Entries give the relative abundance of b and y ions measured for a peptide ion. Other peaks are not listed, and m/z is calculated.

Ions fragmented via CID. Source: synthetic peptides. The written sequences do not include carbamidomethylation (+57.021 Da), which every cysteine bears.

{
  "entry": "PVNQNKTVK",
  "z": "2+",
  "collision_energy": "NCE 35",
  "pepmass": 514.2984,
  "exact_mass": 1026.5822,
  "mz_values": [147.113, 197.128, 246.181, 311.171, 341.188, 347.229, 359.216, 391.711, 416.238, 439.230, 441.246, 465.772, 475.324, 553.273, 589.367, 681.368, 717.425, 782.416, 831.468, 881.484, 930.537],
  "intensity_values": [4, 21, 8, 11, 2, 15, 1, 3, 66, 8, 8, 44, 15, 6, 15, 21, 14, 8, 100, 46, 8],
  "ann": ["y1", "b2", "y2", "b3", "b6++", "y3", "y6++", "b7++", "y7++", "b4", "b8++", "y8++", "y4", "b5", "y5", "b6", "y6", "b7", "y7", "b8", "y8"]
}

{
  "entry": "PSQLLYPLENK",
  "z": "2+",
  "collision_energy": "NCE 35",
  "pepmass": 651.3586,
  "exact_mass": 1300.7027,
  "mz_values": [261.156, 313.151, 390.198, 426.235, 495.287, 503.282, 539.319, 559.316, 600.335, 602.832, 702.382, 763.398, 799.435, 876.483, 912.519, 989.567, 1041.562, 1117.625, 1155.604, 1204.657],
  "intensity_values": [10, 22, 4, 30, 2, 4, 51, 11, 94, 7, 43, 100, 3, 45, 5, 21, 10, 7, 3, 4],
  "ann": ["y2", "b3", "y3", "b4", "y8++", "y4", "b5", "y9++", "y5", "y10++", "b6", "y6", "b7", "y7", "b8", "y8", "b9", "y9", "b10", "y10"]
}

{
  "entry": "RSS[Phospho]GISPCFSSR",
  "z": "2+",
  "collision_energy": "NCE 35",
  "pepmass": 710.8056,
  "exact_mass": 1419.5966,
  "mz_values": [244.140, 262.151, 334.642, 349.183, 411.139, 420.687, 463.184, 468.160, 496.251, 505.740, 536.718, 580.234, 581.244, 623.750, 632.755, 656.282, 668.276, 753.335, 765.329, 840.367, 925.360, 953.451, 1010.472, 1072.428, 1159.460, 1177.471, 1246.492, 1264.503],
  "intensity_values": [30, 6, 1, 10, 7, 7, 4, 11, 29, 3, 7, 41, 60, 24, 10, 11, 30, 94, 2, 79, 12, 8, 100, 8, 8, 28, 2, 3],
  "ann": ["b2", "y2", "b6++", "y3", "b3", "y7++", "b8++", "b4", "y4", "y9++", "b9++", "b10++", "b5", "b11++", "y11++", "y5", "b6", "y6", "b7", "y7", "b8", "y8", "y9", "b9", "b10", "y10", "b11", "y11"]
}